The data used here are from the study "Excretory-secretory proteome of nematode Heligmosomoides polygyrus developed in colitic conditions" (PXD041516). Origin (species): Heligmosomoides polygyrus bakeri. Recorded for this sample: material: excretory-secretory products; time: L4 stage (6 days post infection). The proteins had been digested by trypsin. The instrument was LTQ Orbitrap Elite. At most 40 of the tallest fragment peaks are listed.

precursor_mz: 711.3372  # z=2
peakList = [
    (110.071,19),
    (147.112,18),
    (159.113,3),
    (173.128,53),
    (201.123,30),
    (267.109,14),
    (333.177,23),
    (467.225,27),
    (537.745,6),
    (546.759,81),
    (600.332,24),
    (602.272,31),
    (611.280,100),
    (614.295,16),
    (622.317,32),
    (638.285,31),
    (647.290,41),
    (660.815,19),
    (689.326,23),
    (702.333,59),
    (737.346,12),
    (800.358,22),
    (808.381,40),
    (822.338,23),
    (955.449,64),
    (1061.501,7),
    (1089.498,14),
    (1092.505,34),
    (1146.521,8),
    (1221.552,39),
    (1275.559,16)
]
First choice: TVEHFADAPVGEK, carrying a sodium ion in place of a proton (+21.982 Da) at an undetermined site
Confidence: highly likely
Also possible: none in contention
Protein's organism: Heligmosomoides polygyrus
Precursor neutral mass: 1420.660 Da
Peak labels: 110.071 [Imm-H] | 147.112 [y1] | 173.128 [a2] | 201.123 [b2] | 267.109 [internal-EH] | 333.177 [y3] | 467.225 [b4] | 546.759 [y10²⁺] | 600.332 [y6] | 602.272 [y11-H2O²⁺] | 611.280 [y11²⁺] | 614.295 [b5] | 638.285 [b12²⁺] | 660.815 [y12²⁺] | 702.333 [precursor-H2O²⁺] | 737.346 [y7] | 808.381 [y8] | 822.338 [b7] | 955.449 [y9] | 1061.501 [a10] | 1089.498 [b10] | 1092.505 [y10] | 1146.521 [b11] | 1221.552 [y11] | 1275.559 [b12]